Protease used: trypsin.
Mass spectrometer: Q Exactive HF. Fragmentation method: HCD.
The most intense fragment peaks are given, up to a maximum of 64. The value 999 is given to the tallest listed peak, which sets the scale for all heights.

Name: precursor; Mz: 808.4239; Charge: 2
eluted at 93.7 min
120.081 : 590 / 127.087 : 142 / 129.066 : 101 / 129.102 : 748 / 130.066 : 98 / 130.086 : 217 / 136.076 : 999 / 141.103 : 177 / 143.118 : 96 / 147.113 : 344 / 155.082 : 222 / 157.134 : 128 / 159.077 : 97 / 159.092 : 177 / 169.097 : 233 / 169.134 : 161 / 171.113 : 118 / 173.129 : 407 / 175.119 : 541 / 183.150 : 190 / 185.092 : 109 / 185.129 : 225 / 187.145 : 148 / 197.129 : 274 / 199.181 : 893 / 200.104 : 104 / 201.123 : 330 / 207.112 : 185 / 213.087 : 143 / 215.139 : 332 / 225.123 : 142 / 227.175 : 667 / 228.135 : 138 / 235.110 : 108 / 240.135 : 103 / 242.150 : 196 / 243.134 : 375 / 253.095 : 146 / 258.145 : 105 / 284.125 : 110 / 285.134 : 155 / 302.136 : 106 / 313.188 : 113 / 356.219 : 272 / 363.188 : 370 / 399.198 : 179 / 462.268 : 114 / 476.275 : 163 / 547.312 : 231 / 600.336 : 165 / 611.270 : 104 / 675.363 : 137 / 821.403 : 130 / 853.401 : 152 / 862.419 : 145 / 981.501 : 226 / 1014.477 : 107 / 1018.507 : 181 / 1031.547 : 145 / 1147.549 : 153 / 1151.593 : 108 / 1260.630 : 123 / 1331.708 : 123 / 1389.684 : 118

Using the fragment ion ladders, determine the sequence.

Taking the precursor at m/z 808.4239 with its charge of 2+, we get a neutral mass of 1614.833 Da.

y series from the C-terminal end, starting value H2O + H+ (19.018):
y1 147.113: +128.095 = K
y3 363.188: +216.075 = possibly D + T, or E + S (order not shown)
y4 476.275: +113.087 = L/I
y5 547.312: +71.037 = A
y6 675.363: +128.051 = Q
y ion 1018.507: +343.144 = a gap (residues unknown)
y ion 1147.549: +129.042 = E
y ion 1260.630: +113.081 = L/I
y ion 1389.684: +129.054 = E
Whole peptide (MH+) minus the last y ion: 226.16 = a gap consistent with L/I + L/I

b ions, from the N-terminus, starting at a proton (1.007):
b2 227.175: +226.168 = a gap consistent with L/I + L/I
b3 356.219: +129.044 = E

These steps get as far as <gap 226.168>ELE<gap 343.144>QAL<gap 216.075>K, leaving the gaps open. I and L are not distinguished.

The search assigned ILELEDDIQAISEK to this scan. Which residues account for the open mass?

The gap of 226.168 is IL, calculated 226.168.
The gap of 343.144 is DDI, calculated 343.138.
The gap of 216.075 is SE, calculated 216.075.
Peptide mass: 1614.835 Da (calculated).

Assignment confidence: 99%
Assignments: y1 (147.113), y3 (363.188), y4 (476.275), y5 (547.312), y6 (675.363), y9 (1018.507), y10 (1147.549), y11 (1260.630), y12 (1389.684), b2 (227.175), b3 (356.219), y1-H2O (129.102), y1-NH3 (130.086), y2-H2O (258.145), a2 (199.181), IQA internal (313.188)